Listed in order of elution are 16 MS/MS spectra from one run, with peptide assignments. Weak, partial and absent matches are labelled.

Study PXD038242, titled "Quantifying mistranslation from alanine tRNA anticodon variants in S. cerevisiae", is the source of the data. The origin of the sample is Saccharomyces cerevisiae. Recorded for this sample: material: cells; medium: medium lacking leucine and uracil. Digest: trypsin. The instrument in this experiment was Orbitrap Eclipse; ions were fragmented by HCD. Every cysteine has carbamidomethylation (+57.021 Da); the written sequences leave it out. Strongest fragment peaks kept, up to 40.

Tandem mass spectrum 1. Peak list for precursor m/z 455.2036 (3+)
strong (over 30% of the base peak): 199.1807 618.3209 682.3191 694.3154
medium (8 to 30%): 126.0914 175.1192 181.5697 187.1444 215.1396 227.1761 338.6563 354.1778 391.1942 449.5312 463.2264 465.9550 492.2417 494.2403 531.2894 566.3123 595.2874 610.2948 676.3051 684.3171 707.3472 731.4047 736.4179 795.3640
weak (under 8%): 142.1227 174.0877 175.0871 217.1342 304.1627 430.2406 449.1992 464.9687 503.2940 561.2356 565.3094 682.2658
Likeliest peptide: EIHNEAESQLR plus a calcium ion in place of two protons (+37.947 Da), site not determined, low
Fragment assignments: y_1 at 175.12; a_2 at 215.14; p-H2O(3+) at 449.20; p-NH3(3+) at 449.53; b_4 at 494.24; y_4 at 503.29; y_9(2+) at 561.24

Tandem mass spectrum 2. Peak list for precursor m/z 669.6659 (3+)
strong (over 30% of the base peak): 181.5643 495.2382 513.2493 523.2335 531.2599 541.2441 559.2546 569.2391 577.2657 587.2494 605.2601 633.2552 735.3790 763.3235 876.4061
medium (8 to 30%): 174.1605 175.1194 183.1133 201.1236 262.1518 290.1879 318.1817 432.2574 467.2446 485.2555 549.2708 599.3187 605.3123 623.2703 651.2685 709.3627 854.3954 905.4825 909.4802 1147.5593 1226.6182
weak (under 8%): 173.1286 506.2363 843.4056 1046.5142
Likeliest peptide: EVSK[Acetyl]NLM[Oxidation]TK[Acetyl]LEEQDSR, low
Fragment assignments: y_1 at 175.12; a_2 at 201.12; y_2 at 262.15; y_6 at 763.32; y_7 at 876.41; y_8 at 1046.51; y_9 at 1147.56

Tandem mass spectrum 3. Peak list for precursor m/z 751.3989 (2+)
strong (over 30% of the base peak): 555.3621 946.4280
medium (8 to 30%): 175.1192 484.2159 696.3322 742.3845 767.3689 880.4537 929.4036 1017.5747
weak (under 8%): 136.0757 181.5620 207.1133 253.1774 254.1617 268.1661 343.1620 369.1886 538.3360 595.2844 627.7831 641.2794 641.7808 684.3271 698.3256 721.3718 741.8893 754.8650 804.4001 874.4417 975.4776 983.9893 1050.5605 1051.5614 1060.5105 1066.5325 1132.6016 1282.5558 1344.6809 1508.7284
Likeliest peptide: RPDDSLFDPK[Acetyl]LR selected as M+1, very high
PTMs: acetylation on K10
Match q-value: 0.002
Source protein: Delta(7)-sterol 5(6)-desaturase ERG3 (ERG3, P32353)
Position in protein: 315-326
Residues the ladder does not order: S5-L6, F7-D8, P9-L11
Fragment assignments: y_1 at 175.12; b_2 at 254.16; int PK[Acetyl] at 268.17; b_3 at 369.19; b_4 at 484.22; y_4-NH3 at 538.34; y_4 at 555.36; b_6 at 684.33; p-H2O(2+) at 741.89; p-NH3(2+) at 742.38; b_8-NH3 at 929.40; b_8 at 946.43; y_8 at 1017.57; y_9 at 1132.60; y_11 at 1344.68

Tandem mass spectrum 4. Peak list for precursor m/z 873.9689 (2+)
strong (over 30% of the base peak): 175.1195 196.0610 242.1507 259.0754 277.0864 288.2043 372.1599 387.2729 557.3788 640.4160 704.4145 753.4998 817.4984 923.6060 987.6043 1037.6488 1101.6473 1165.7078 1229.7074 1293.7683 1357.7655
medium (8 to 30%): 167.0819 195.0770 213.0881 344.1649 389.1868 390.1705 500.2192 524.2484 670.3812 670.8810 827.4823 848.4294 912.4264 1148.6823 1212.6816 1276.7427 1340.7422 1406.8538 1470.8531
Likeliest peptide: EM[Oxidation]LQQNKIMK[Succinyl]VIR, moderate; else EM[Oxidation]LQQNK[Succinyl]IMKVIR, very low
Same sequence; the site is what is uncertain.
Fragment assignments, taking the likeliest candidate: y_1 at 175.12; b_2-CH4SO at 213.09; int LQ at 242.15; b_2-H2O at 259.08; b_2 at 277.09; y_2 at 288.20; b_3-H2O at 372.16; y_3 at 387.27; int M[Oxidation]LQ at 389.19; b_3 at 390.17; b_4-H2O at 500.22; y_7 at 987.60; y_8 at 1101.65; y_9-NH3 at 1212.68; y_9 at 1229.71; y_10-NH3 at 1340.74; y_10 at 1357.77; y_11 at 1470.85

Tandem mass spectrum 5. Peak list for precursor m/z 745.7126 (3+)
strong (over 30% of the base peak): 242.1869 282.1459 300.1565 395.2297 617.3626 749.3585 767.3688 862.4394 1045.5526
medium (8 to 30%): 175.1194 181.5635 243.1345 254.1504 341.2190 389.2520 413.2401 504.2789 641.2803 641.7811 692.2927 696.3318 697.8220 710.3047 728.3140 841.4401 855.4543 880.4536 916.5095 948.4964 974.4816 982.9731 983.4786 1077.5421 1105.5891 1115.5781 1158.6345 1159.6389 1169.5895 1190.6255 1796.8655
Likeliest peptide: K[Acetyl]VACIGAWHPAHVM[Oxidation]WSVAR selected as M+1, low
Fragment assignments: y_1 at 175.12; a_2 at 242.19; b_3 at 341.22; y_17(2+) at 982.97; y_8-H2O at 983.48; y_10-CH4SO at 1105.59; y_10 at 1169.59

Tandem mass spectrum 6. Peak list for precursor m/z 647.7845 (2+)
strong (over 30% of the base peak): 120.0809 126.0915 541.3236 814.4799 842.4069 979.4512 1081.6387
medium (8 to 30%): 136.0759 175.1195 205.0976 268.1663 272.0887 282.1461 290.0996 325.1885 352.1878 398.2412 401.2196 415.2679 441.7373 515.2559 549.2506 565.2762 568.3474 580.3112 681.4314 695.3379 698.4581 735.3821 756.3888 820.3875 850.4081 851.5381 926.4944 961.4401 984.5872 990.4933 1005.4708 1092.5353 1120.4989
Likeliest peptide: SSDYFDELYR, very high
PTMs: none
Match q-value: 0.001
Source protein: Glutamine--tRNA ligase (GLN4, P13188)
Position in protein: 323-332
Residues the ladder does not order: E7-Y9
Fragment assignments: F immonium at 120.08; Y immonium at 136.08; y_1 at 175.12; b_3-H2O at 272.09; b_3 at 290.10; y_4 at 580.31; y_5 at 695.34; y_6 at 842.41; y_7 at 1005.47; y_8 at 1120.50

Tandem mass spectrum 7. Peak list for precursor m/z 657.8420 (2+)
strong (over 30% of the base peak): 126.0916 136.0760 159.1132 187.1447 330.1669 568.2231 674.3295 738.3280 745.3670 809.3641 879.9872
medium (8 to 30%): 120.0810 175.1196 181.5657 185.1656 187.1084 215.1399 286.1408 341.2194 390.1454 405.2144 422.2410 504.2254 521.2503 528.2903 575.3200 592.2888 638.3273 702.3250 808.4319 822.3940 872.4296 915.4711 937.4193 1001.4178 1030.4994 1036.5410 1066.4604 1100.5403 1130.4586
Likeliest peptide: TIDLGIAQLSM[Oxidation]H, moderate
Fragment assignments: a_2 at 187.14; b_2 at 215.14; int DLG at 286.14; b_3 at 330.17; y_3 at 390.15; y_6-CH4SO at 638.33; y_6 at 702.33; y_8-CH4SO at 808.43; y_8 at 872.43; y_10-CH4SO at 1036.54; y_10 at 1100.54

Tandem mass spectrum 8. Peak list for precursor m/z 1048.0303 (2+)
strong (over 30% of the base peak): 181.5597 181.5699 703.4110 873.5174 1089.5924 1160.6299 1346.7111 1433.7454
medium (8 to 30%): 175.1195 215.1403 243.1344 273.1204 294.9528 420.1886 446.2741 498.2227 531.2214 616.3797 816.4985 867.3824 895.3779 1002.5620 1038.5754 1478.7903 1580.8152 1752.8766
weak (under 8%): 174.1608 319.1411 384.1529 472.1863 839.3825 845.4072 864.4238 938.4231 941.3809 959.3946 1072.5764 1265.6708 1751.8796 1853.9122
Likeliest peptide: IETGNFSWASEGISK[Acetyl]K[Acetyl]TR, high
PTMs: acetylation on K15 and acetylation on K16
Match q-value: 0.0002
Source protein: Small ribosomal subunit protein eS8A (RPS8A, P0CX39)
Position in protein: 60-77
Residues the ladder does not order: I1-E2, G4-N5, K16-T17
Fragment assignments: y_1 at 175.12; a_2 at 215.14; b_2 at 243.13; int TGN at 273.12; int GNF at 319.14; int TGNF at 420.19; y_3 at 446.27; b_5-NH3 at 498.22; y_4 at 616.38; y_5 at 703.41; y_6 at 816.50; y_7 at 873.52; y_8 at 1002.56; y_9-NH3 at 1072.58; y_9 at 1089.59; y_10 at 1160.63; y_11 at 1346.71; y_12 at 1433.75; y_13 at 1580.82; y_15 at 1751.88; y_15 iso1 at 1752.88

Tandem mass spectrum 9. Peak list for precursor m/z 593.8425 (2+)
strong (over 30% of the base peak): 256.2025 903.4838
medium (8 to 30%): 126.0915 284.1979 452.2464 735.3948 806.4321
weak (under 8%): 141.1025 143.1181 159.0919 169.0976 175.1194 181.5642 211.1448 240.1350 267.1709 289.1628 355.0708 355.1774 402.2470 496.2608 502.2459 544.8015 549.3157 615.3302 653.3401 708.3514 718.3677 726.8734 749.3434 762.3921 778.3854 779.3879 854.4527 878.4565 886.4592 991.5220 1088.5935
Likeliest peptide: K[Acetyl]IPAWFLNR, very high
PTMs: acetylation on K1
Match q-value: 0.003
Source protein: Small ribosomal subunit protein uS13A (RPS18A, P0CX55)
Position in protein: 80-88
Residues the ladder does not order: K1-I2
Fragment assignments: K(ac)-NH3 immonium at 126.09; int PA-CO at 141.10; a_1 at 143.12; W immonium at 159.09; int PA at 169.10; y_1 at 175.12; int IP at 211.14; a_2 at 256.20; b_2-NH3 at 267.17; b_2 at 284.20; y_2 at 289.16; int PAW at 355.18; y_3 at 402.25; y_7(2+) at 452.25; int PAWF at 502.25; y_4 at 549.32; int PAWFL at 615.33; y_5-NH3 at 718.37; y_5 at 735.39; y_6 at 806.43; y_7-NH3 at 886.46; y_7 at 903.48

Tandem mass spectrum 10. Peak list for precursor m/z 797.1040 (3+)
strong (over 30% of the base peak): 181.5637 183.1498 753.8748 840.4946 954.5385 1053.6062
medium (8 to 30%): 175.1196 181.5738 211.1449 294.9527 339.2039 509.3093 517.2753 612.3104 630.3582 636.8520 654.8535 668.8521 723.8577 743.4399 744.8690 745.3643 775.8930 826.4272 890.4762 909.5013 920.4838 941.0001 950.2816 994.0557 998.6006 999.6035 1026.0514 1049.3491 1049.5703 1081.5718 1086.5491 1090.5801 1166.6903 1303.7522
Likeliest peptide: PIQK[Acetyl]TSEIM[Oxidation]HLVNPIIENVR, very high
PTMs: acetylation on K4 and oxidation on M9
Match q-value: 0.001
Source protein: Histidine biosynthesis trifunctional protein (HIS4, P00815)
Position in protein: 377-396
Residues the ladder does not order: P1-I2, S6-E7, I8-M9, E17-V19
Fragment assignments: y_1 at 175.12; a_2 at 183.15; b_2 at 211.14; b_3 at 339.20; b_4 at 509.31; y_4 at 517.28; b_10(2+) at 612.31; y_5 at 630.36; b_11(2+) at 668.85; y_6 at 743.44; b_7 at 826.43; y_7 at 840.49; y_15(2+) at 890.48; y_16(2+) at 941.00; y_8 at 954.54; y_17-CH4SO(2+) at 994.06; y_17(2+) at 1026.05; y_9 at 1053.61; y_18-NH3(2+) at 1081.57; b_9 at 1086.55; y_10 at 1166.69; y_11 at 1303.75

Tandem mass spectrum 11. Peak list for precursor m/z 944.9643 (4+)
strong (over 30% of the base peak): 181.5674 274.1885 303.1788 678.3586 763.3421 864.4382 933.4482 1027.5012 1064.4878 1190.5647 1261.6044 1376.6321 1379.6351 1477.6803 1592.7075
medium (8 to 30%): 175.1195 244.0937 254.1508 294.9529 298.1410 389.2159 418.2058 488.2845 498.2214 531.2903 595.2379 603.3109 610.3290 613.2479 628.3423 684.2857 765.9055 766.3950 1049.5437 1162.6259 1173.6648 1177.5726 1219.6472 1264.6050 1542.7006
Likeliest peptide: APEALFHPSVLGLESAGIDQTTYN[Deamidated]SIMK[Acetyl]CDVDVR, high
PTMs: deamidation on N24 and acetylation on K28
Source protein: Actin (ACT1, P60010)
Position in protein: 257-290
Residues the ladder does not order: A1-E3, A4-H7, P8-V10, L13-T22
Fragment assignments: y_1 at 175.12; y_2 at 274.19; b_3 at 298.14; y_3 at 389.22; y_4 at 488.28; y_5 at 603.31; b_12(2+) at 610.33; y_6 at 763.34; b_15-H2O(2+) at 765.91; b_7 at 766.40; y_7 at 933.45; b_10 at 1049.54; y_8 at 1064.49; b_11 at 1162.63; y_9 at 1177.57; b_12 at 1219.65; y_10 at 1264.61; y_11 at 1379.64; y_12 at 1542.70

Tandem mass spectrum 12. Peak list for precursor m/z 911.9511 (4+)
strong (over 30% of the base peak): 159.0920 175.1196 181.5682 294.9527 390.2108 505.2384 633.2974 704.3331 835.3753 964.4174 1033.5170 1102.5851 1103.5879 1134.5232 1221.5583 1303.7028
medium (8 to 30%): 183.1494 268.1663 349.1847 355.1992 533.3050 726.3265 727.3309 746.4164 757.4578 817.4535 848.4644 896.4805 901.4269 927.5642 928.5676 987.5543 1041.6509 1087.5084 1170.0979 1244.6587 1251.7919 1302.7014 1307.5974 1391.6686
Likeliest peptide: not identified

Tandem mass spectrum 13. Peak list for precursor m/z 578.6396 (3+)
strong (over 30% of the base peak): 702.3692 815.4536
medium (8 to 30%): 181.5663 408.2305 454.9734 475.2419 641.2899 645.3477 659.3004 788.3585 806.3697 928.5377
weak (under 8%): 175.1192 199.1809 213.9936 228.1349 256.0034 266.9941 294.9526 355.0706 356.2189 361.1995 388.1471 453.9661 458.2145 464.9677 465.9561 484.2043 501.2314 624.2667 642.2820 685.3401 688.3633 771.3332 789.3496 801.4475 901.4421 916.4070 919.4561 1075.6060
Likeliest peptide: N[Deamidated]GTNLSAFILGK[Acetyl]NWR, moderate; else NGTN[Deamidated]LSAFILGK[Acetyl]NWR, very low
Source protein: Vacuolar aminopeptidase 1 (APE1, P14904)
Position in protein: 107-121
Fragment assignments, taking the likeliest candidate: y_1 at 175.12; int NL at 228.13; y_2 at 361.20; b_4 at 388.15; y_6(2+) at 408.23; y_3-NH3 at 458.21; y_3 at 475.24; b_5-NH3 at 484.20; b_5 at 501.23; b_7-H2O at 641.29; y_4 at 645.35; b_7 at 659.30; y_5-NH3 at 685.34; y_5 at 702.37; b_8-H2O at 788.36; b_8-NH3 at 789.35; b_8 at 806.37; y_6 at 815.45; b_9-H2O at 901.44; b_9 at 919.46; y_7 at 928.54; y_8 at 1075.61

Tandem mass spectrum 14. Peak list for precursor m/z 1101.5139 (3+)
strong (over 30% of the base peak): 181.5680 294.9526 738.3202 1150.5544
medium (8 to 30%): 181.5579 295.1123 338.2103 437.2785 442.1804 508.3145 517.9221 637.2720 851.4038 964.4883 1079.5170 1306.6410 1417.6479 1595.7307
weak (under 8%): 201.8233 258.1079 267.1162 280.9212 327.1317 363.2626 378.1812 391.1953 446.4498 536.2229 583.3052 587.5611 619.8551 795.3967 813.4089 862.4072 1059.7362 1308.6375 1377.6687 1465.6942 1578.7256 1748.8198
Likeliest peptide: M[Oxidation]FFPESK[Acetyl]VETYYQESAGVADLITTCSGGR selected as M+1, high
PTMs: oxidation on M1 and acetylation on K7
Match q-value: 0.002
Source protein: Glycerol-3-phosphate dehydrogenase [NAD(+)] 2, mitochondrial (GPD2, P41911)
Position in protein: 331-359
Residues the ladder does not order: M1-F2, P4-Y11, Y12-S15, G17-V18, C25-R29
Fragment assignments: a_2 at 267.12; b_2 at 295.11; b_3-CH4SO at 378.18; b_3 at 442.18; y_5 at 536.22; int PESK[Acetyl]V at 583.31; y_6 at 637.27; y_7 at 738.32; y_8 at 851.40; y_9 at 964.49; y_10 at 1079.52; y_11 at 1150.55; y_13 at 1306.64; y_14 at 1377.67; b_11 at 1417.65

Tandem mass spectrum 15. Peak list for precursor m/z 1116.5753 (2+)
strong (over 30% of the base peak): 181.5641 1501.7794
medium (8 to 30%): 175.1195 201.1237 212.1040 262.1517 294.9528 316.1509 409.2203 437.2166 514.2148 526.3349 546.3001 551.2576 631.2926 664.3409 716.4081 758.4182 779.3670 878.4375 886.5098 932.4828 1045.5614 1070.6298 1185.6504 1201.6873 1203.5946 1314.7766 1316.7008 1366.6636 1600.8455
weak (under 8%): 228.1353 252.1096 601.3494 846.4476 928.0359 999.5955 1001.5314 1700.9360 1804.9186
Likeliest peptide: DLSSEVVGQMDAIK[Acetyl]AVSNAVR selected as M+1, very high
PTMs: acetylation on K14
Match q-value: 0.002
Source protein: Heat shock protein 104 (HSP104, P31539)
Position in protein: 575-595
Residues the ladder does not order: D1-S3, S4-V6, G8-Q9, A15-V16, S17-V20
Fragment assignments: y_1 at 175.12; a_2 at 201.12; b_3 at 316.15; b_5-H2O at 514.21; y_5 at 546.30; b_6 at 631.29; y_7 at 716.41; y_8 at 886.51; y_9 at 999.60; y_10 at 1070.63; y_11 at 1185.65; y_12 at 1316.70; y_14 at 1501.78; y_15 at 1600.85

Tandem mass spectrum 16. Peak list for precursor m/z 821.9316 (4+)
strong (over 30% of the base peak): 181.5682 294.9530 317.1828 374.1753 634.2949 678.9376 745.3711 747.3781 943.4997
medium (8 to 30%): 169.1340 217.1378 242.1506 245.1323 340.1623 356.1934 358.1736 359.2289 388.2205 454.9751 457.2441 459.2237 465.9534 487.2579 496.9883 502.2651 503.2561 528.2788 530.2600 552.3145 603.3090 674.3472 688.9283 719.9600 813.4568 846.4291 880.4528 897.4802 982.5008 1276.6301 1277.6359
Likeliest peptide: MIEIM[Oxidation]LPVFDAPQNLVEQAK[Acetyl]LTAATNAK[Acetyl]Q, high
PTMs: oxidation on M5, acetylation on K20 and acetylation on K28
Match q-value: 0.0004
Source protein: Pyruvate decarboxylase isozyme 1 (PDC1, P06169)
Position in protein: 535-563
Residues the ladder does not order: M1-I2, P7-V8, F9-A11, P12-L21, T22-A23, K28-Q29
Fragment assignments: a_2 at 217.14; int AK[Acetyl] at 242.15; b_2 at 245.13; y_2 at 317.18; int PQN at 340.16; int QNL at 356.19; int AATN at 358.17; b_3 at 374.18; y_3 at 388.22; int TNAK[Acetyl] at 457.24; int PVFD at 459.22; b_4 at 487.26; y_4 at 502.27; int IEIM[Oxidation] at 503.26; int PVFDA at 530.26; int PQNLV at 552.31; y_5 at 603.31; b_5 at 634.29; y_6 at 674.35; b_6 at 747.38; y_8 at 846.43; b_8 at 943.50; b_11 at 1276.63; b_11 iso1 at 1277.64